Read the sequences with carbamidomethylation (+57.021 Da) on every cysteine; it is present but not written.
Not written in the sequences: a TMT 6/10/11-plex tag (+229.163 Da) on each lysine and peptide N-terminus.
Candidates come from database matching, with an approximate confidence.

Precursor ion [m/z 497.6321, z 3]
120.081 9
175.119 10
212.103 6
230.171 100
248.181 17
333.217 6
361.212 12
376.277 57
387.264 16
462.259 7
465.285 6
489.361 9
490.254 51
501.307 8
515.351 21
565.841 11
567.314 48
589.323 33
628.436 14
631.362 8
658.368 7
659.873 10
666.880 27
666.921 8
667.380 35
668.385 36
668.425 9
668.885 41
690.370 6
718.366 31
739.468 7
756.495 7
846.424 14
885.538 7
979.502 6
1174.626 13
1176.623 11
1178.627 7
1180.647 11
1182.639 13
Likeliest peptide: MEVEQLRK - 99%
PTMs: only the fixed ones; Molecular formula: C59[13C]8H117N15[15N]2O18S; Calculated monoisotopic mass: 1489.8692 Da; Mass error: +3.5 ppm; Matched intensity: 52%; Backbone bonds with an ion: 6 of 7; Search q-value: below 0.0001; Protein match: Guanine nucleotide-binding protein G(I)/G(S)/G(O) subunit gamma-11 (Gng11, P61953); Location: 17-24; Protein's organism: Mus musculus
Peak identities:
- whole tag, 230.171
- y1+, 376.277
- b2+, 490.254
- b3+, 589.323
- b4+, 718.366
- y2-NH3+, 515.351
- y4++, 387.264
- y3-NH3+, 628.436
- b5+, 846.424
- b1+, 361.212
- y7++, 565.841
- a2+, 462.259
- y5-NH3+, 885.538
- y4-NH3+, 756.495
- a4+, 690.370
- a1+, 333.217

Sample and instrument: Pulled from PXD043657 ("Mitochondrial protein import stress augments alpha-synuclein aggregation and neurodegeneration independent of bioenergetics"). Species: Mus musculus. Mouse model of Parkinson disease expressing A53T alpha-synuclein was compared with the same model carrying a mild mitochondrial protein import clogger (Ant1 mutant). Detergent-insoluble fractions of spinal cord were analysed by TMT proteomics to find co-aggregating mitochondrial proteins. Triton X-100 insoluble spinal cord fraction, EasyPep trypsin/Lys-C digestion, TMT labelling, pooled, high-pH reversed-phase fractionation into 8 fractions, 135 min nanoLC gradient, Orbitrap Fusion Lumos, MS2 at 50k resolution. Sample conditions: material: spinal cord, Triton X-100 insoluble fraction; extract: 0.5% Triton X-100 insoluble fraction. Protease for the digest: trypsin. The experiment used Orbitrap Fusion Lumos as its mass spectrometer.